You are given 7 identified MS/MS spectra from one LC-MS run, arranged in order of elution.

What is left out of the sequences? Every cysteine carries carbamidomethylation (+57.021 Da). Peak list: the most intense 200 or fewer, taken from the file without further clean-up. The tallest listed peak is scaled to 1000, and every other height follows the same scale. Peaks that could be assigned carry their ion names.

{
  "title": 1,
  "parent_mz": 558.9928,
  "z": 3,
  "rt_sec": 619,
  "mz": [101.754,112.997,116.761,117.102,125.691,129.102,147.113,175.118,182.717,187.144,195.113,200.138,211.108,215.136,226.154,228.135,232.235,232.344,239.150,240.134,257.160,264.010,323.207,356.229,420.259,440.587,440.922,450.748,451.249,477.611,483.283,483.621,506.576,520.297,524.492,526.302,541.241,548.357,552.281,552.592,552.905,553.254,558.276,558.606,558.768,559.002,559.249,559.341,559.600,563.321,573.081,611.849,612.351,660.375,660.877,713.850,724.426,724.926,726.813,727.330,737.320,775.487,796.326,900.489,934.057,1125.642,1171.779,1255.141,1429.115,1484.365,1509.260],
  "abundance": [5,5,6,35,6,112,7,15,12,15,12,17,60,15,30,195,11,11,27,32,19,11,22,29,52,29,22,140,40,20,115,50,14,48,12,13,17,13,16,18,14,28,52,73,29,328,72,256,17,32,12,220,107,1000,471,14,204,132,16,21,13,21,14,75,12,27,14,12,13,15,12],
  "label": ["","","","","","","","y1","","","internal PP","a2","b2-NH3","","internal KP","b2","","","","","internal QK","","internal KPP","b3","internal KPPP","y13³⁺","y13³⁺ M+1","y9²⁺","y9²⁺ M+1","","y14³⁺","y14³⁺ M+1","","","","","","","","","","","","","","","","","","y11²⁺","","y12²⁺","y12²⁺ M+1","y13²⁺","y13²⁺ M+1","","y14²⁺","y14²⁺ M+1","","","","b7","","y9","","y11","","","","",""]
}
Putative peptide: VQKPPPKPGAATEKAR
Conf.: very likely, 90%
Formula: C74H127N23O21
Precursor error: -0.7 ppm
Explained intensity: 67%
Cleavages seen: 6 of 15
Precursor neutral mass: 1673.957 Da

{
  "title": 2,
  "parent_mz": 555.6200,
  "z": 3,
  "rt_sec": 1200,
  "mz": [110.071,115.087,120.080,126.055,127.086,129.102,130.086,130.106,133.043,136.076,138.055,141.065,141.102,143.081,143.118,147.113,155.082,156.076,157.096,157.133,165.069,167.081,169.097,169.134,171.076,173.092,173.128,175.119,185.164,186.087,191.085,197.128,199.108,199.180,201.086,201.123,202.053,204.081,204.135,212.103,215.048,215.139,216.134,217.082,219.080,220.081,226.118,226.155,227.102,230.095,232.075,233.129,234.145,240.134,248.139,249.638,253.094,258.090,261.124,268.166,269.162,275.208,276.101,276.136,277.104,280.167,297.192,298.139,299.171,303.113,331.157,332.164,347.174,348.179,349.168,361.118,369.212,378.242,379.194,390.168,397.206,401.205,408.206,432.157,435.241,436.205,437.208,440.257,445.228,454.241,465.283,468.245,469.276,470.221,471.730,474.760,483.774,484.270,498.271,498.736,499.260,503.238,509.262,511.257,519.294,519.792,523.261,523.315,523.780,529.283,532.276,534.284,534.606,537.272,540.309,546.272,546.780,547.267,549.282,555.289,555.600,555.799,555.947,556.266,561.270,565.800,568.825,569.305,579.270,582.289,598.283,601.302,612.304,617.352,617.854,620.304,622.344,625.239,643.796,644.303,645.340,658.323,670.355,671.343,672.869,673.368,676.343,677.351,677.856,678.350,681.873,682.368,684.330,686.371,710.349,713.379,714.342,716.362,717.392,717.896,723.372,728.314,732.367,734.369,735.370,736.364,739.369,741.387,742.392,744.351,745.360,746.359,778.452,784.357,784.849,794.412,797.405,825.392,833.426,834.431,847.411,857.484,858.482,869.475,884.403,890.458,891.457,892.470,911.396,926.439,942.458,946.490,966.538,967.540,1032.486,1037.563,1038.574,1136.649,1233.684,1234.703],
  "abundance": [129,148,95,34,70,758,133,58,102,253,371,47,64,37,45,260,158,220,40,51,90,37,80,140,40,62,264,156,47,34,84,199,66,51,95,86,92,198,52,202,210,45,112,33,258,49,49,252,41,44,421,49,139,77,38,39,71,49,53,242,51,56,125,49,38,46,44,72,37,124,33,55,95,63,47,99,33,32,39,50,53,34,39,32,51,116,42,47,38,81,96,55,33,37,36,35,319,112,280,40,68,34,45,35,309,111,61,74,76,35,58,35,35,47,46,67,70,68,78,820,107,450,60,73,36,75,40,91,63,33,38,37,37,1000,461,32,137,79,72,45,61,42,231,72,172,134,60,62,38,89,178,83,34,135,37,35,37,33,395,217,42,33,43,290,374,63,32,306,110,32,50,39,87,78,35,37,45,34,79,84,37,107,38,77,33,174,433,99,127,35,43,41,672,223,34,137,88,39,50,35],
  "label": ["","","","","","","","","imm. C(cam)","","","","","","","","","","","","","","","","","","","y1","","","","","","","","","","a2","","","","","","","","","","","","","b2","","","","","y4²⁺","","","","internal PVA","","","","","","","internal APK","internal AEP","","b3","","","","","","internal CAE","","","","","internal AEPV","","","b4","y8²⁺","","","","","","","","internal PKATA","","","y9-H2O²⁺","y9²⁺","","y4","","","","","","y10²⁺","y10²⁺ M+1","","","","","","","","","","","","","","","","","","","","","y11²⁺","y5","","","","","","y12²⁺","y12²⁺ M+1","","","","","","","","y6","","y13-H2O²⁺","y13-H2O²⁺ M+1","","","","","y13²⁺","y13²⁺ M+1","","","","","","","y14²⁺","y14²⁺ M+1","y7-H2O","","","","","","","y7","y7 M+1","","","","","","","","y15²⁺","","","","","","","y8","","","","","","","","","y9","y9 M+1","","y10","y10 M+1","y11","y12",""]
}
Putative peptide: ACAEPVAPKATAPPER
Conf.: near certain, 99%
Formula: C71H117N21O23S
Precursor error: +1.8 ppm
Explained intensity: 34%
Cleavages seen: 13 of 15
Precursor neutral mass: 1663.838 Da

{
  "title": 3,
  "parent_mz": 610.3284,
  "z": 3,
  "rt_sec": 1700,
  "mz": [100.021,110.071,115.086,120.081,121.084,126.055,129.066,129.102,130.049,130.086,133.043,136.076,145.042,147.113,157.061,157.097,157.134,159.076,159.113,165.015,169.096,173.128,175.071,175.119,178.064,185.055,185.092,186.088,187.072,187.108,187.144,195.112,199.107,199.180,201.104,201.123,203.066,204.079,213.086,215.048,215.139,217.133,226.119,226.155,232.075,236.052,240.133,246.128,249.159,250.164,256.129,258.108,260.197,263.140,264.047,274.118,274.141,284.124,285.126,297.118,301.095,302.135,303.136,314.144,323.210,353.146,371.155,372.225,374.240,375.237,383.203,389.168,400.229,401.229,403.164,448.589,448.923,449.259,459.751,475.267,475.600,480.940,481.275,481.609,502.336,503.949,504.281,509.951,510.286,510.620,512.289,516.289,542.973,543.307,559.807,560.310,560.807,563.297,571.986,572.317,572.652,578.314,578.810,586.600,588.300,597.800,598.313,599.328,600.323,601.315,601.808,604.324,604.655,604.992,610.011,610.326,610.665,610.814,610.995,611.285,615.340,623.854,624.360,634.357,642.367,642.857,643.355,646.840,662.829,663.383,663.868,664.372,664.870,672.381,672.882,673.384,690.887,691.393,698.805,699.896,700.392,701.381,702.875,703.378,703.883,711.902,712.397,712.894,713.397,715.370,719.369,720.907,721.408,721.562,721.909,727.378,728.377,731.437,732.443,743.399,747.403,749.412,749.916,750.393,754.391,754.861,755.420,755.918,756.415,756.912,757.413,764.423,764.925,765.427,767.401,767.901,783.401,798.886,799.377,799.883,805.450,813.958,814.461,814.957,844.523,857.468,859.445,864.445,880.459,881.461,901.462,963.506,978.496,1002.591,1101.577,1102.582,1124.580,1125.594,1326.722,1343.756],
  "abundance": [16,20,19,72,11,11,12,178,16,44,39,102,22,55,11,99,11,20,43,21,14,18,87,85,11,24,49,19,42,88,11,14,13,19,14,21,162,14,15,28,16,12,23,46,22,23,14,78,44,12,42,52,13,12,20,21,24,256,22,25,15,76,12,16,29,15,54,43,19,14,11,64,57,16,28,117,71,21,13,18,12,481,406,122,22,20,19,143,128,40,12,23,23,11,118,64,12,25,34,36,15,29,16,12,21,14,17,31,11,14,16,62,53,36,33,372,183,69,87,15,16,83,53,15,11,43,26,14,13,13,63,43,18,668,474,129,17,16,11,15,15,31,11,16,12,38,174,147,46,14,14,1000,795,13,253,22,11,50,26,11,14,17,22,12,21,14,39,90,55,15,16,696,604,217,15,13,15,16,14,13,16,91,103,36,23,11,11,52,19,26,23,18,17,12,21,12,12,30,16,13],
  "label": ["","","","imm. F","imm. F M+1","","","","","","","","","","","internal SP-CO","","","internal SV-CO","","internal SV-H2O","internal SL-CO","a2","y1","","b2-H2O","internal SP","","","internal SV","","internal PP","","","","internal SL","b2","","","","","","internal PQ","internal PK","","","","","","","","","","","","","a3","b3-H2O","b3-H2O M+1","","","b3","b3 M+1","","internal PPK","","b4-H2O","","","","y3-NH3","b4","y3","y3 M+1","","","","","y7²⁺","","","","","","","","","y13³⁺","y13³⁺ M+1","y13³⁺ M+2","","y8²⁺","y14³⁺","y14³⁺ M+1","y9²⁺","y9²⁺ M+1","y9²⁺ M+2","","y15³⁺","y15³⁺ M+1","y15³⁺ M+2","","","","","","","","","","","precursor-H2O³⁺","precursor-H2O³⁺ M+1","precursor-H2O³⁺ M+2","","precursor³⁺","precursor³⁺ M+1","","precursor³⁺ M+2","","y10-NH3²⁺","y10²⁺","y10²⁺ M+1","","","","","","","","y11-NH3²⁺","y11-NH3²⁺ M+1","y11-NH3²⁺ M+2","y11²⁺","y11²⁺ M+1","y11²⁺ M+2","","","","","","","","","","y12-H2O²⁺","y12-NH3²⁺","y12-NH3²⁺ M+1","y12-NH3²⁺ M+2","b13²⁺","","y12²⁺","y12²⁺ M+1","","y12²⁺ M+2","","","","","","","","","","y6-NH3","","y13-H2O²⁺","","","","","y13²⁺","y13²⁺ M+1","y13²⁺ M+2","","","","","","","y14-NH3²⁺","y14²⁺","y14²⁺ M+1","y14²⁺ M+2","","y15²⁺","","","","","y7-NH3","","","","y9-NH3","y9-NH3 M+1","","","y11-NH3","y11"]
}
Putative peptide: DSVSPPKSLFSQRPQR
Conf.: near certain, 99%
Formula: C79H129N25O25
Precursor error: +2.3 ppm
Explained intensity: 69%
Cleavages seen: 11 of 15
Precursor neutral mass: 1827.963 Da

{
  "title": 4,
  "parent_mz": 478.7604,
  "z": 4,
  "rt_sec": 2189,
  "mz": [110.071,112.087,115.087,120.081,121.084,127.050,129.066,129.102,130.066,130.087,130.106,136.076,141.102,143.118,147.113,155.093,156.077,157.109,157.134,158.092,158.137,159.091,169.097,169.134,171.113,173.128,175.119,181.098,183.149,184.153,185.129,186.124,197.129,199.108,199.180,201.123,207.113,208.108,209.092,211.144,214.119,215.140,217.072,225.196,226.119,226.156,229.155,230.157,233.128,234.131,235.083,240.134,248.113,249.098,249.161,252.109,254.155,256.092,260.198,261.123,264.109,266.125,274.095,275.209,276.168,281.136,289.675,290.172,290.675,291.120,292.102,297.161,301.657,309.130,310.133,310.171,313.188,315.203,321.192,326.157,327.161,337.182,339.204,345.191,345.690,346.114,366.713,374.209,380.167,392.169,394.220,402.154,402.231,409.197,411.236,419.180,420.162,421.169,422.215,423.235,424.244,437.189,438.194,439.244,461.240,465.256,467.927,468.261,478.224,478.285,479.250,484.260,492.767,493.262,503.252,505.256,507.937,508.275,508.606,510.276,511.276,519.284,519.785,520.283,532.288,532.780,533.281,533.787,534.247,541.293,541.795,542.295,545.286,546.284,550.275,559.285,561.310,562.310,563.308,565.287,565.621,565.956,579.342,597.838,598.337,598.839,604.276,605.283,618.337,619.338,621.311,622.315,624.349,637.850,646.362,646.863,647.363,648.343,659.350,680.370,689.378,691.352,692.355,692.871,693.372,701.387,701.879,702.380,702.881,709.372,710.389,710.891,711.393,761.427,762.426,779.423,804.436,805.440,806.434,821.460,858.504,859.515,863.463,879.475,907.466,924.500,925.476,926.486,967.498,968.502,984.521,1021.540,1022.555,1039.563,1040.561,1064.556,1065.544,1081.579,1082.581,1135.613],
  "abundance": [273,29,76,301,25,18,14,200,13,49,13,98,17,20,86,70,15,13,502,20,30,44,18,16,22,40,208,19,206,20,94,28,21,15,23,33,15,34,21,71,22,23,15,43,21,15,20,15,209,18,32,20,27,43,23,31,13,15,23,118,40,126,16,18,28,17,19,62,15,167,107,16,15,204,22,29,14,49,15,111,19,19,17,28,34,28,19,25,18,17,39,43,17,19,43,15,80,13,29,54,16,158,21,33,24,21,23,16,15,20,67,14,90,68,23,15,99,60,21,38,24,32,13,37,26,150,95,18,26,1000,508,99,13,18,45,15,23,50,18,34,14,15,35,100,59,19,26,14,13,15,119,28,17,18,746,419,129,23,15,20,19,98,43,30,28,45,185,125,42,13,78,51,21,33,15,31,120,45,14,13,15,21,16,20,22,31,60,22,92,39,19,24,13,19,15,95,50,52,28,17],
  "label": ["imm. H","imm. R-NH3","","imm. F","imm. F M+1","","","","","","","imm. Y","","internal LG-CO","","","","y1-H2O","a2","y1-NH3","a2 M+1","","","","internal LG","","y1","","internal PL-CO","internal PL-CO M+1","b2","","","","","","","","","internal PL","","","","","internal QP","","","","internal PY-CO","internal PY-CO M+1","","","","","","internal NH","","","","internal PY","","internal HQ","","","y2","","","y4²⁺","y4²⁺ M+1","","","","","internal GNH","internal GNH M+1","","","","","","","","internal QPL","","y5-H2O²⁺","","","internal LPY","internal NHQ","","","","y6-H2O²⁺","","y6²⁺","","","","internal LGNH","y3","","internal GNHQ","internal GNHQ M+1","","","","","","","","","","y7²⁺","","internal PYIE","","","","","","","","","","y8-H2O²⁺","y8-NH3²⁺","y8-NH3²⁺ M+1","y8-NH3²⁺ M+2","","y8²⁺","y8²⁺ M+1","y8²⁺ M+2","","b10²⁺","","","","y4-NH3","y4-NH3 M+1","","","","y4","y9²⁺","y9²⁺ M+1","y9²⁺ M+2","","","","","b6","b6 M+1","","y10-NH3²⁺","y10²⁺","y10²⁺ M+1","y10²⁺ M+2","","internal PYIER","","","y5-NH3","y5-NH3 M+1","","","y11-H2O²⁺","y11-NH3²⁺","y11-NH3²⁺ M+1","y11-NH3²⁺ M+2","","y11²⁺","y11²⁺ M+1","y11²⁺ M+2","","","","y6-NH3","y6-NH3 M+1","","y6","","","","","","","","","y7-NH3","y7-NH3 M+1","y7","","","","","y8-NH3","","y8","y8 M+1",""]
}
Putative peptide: ALGNHQPLPYIERFTR
Conf.: near certain, 99%
Formula: C87H134N26O23
Precursor error: +0.5 ppm
Explained intensity: 69%
Cleavages seen: 11 of 15
Precursor neutral mass: 1911.012 Da

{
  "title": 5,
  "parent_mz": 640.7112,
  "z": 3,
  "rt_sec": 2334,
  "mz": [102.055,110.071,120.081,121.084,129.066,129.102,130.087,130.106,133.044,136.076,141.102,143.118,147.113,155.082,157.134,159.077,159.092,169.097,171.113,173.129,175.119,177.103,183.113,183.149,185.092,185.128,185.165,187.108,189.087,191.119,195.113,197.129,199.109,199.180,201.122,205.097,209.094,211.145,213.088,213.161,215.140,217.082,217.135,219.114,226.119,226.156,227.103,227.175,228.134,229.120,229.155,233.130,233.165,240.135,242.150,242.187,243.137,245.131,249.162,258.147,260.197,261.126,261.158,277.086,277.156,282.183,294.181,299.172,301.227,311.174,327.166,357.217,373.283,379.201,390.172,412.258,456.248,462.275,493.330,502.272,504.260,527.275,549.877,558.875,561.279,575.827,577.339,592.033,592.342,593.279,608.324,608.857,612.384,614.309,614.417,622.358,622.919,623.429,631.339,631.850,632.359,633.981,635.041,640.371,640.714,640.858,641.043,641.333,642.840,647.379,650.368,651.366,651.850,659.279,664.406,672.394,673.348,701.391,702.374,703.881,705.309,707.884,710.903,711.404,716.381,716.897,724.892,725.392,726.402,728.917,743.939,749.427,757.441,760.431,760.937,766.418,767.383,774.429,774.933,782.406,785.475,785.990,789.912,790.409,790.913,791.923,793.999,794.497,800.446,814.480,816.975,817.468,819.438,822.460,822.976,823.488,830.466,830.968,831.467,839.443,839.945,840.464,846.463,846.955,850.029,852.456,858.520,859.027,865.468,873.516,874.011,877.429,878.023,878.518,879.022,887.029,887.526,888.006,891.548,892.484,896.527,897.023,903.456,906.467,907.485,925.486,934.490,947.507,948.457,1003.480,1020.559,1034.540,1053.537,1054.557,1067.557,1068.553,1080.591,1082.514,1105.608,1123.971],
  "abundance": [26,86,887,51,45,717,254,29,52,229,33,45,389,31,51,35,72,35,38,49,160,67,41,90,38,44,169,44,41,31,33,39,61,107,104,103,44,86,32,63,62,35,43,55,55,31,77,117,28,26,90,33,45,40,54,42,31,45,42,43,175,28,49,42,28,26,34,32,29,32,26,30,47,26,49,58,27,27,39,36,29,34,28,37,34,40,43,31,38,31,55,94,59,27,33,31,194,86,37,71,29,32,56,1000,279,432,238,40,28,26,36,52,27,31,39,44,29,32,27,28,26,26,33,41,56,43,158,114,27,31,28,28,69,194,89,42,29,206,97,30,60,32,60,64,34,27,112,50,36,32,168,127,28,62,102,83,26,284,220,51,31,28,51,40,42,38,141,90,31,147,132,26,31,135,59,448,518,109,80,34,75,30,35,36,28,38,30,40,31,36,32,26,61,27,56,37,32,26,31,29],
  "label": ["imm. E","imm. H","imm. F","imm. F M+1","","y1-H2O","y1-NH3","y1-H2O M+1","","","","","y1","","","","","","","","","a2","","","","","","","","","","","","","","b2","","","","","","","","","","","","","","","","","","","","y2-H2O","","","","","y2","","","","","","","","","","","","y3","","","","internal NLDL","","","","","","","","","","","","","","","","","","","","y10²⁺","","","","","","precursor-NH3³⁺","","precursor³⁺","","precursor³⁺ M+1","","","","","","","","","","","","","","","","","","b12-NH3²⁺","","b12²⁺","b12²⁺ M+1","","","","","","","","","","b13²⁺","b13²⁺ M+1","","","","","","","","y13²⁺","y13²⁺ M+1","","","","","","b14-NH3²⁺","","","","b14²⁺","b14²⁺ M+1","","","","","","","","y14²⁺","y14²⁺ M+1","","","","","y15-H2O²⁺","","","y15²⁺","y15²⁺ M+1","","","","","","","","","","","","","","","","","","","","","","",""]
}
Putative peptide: FGENLDLRIRPHVLLK
Conf.: near certain, 99%
Formula: C88H146N26O22
Precursor error: +0.7 ppm
Explained intensity: 39%
Cleavages seen: 8 of 15
Precursor neutral mass: 1919.112 Da

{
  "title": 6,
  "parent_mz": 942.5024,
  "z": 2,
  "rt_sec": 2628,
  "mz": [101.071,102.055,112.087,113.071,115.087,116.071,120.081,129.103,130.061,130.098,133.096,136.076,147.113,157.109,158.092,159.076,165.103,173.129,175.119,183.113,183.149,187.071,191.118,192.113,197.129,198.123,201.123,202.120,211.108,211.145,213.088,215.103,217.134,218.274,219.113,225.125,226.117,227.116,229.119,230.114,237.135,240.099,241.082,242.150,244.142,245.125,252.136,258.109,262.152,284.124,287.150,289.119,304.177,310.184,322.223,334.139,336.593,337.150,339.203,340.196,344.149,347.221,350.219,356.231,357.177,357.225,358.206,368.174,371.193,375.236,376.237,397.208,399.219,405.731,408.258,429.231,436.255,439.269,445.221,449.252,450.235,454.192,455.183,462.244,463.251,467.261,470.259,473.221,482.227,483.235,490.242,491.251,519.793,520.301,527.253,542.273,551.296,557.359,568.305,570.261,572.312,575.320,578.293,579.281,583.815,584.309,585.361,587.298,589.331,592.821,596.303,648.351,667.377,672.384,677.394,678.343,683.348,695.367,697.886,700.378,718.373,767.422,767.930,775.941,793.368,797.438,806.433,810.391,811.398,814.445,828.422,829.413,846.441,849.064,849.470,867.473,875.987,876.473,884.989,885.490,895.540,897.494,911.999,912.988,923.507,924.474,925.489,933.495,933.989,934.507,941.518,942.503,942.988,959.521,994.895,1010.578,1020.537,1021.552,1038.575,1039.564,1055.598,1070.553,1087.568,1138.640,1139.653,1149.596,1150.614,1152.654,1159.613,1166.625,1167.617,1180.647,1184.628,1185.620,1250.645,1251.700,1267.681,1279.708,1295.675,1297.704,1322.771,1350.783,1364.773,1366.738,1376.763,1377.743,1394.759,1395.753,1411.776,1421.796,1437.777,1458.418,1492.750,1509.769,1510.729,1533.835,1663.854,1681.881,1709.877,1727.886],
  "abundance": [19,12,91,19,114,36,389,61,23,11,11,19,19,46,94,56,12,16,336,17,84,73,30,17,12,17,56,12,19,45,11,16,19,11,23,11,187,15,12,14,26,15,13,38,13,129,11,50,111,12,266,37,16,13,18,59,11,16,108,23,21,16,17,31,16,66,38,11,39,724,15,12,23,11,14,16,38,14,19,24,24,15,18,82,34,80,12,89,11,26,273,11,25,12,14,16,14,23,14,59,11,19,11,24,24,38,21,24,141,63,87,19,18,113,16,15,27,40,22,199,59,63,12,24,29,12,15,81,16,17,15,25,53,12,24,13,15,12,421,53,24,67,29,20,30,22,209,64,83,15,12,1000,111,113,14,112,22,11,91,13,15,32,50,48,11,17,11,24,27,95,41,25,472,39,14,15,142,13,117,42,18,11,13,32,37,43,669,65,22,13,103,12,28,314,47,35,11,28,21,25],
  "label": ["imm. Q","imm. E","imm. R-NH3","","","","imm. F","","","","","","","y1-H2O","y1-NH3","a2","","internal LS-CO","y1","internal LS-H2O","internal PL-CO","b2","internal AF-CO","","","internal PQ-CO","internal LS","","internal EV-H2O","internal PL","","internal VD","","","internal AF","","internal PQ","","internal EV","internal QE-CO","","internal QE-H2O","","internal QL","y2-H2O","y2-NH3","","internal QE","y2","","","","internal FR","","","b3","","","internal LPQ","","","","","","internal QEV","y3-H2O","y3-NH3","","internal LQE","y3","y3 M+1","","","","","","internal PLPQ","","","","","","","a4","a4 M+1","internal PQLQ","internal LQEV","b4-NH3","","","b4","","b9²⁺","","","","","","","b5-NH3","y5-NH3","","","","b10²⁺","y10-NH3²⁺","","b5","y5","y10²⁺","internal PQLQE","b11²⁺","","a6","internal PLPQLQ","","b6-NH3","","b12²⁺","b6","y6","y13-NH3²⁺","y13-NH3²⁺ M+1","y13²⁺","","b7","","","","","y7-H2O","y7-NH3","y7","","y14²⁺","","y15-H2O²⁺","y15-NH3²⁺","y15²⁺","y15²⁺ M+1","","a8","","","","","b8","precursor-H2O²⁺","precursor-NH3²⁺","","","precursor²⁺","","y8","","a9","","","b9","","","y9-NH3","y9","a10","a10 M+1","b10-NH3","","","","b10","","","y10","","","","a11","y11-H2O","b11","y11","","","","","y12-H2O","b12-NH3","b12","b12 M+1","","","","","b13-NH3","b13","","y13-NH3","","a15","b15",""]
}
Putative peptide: DAFRPLPQLQEVDLSR
Conf.: near certain, 99%
Formula: C83H134N24O26
Precursor error: +0.1 ppm
Explained intensity: 79%
Cleavages seen: 15 of 15
Precursor neutral mass: 1882.990 Da

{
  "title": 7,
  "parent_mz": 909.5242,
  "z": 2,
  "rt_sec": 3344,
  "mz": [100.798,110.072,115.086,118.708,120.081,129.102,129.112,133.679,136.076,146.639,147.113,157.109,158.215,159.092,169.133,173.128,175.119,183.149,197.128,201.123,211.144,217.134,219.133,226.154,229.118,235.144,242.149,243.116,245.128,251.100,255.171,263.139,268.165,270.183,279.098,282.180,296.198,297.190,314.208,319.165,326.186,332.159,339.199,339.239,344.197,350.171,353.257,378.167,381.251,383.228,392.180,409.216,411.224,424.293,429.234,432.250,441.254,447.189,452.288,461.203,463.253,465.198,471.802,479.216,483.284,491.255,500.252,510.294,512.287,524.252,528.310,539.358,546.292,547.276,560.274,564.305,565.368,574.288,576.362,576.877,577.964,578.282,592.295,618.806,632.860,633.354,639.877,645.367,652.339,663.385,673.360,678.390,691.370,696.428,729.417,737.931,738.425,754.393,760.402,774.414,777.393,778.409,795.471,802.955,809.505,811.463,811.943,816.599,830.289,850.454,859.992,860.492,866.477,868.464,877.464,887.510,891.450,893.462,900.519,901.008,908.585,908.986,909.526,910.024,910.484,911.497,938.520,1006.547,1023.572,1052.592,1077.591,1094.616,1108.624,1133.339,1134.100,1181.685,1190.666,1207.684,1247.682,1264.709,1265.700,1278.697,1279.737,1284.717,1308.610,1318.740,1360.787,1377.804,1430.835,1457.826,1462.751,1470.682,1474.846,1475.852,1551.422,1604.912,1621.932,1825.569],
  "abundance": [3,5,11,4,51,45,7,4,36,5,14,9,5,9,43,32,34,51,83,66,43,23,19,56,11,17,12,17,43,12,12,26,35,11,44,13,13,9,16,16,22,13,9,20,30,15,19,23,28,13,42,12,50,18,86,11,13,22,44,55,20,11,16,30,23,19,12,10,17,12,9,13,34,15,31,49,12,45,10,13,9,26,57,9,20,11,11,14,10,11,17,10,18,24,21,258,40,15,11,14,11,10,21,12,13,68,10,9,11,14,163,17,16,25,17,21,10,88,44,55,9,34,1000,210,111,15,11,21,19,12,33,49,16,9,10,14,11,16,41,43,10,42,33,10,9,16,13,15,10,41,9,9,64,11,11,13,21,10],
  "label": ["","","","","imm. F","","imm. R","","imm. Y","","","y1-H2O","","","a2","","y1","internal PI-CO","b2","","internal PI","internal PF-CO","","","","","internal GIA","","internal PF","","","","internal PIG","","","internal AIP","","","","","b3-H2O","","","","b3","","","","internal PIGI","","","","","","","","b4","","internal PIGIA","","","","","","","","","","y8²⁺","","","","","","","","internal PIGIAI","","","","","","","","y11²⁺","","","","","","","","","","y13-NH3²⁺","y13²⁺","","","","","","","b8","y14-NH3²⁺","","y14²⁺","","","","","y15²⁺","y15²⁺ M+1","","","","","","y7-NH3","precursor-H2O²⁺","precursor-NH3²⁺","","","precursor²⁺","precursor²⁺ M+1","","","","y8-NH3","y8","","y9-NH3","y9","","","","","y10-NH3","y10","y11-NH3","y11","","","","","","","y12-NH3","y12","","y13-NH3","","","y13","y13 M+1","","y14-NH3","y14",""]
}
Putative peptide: VPFPIGIAIPFTARYR
Conf.: near certain, 99%
Formula: C89H136N22O19
Precursor error: -0.7 ppm
Explained intensity: 59%
Cleavages seen: 9 of 15
Precursor neutral mass: 1817.034 Da

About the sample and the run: Spectra were acquired by HCD fragmentation. These are synthetic peptides, not a digest.